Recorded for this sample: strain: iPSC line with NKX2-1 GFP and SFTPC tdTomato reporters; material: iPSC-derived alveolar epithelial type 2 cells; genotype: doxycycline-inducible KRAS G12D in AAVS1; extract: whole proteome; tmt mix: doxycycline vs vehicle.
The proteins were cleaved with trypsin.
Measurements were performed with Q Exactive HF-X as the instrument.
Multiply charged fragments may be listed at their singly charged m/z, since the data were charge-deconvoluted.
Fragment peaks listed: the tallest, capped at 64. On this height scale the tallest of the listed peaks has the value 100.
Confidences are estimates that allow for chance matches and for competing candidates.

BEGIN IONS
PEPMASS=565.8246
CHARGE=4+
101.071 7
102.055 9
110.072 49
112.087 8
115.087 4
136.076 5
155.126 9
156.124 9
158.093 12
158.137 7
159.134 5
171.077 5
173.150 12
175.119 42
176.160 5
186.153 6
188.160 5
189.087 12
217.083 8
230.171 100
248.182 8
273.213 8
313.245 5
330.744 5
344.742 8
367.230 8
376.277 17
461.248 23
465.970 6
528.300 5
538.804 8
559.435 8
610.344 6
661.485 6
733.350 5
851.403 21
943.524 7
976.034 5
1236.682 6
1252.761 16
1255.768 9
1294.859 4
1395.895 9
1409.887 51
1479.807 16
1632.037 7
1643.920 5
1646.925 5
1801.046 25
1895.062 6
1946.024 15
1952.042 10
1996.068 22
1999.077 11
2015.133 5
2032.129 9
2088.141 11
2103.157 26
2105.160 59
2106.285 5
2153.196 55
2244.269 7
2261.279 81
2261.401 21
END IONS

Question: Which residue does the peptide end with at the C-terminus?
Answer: R (arginine).

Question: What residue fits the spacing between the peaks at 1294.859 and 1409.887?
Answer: The interval measures 115.028 and matches aspartate (D), residue mass 115.027.

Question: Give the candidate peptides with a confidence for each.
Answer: (+229.16)-HNK(+229.16)K(+229.16)VDFQDTNAR (99%)

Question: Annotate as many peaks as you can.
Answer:
230.171	cleaved tag
1409.887	b6
110.072	H immonium
175.119	y1
461.248	y4
851.403	y7
158.093	y1-NH3
367.230	b1
112.087	R-NH3 immonium
101.071	Q immonium
2015.133	b11
1294.859	b5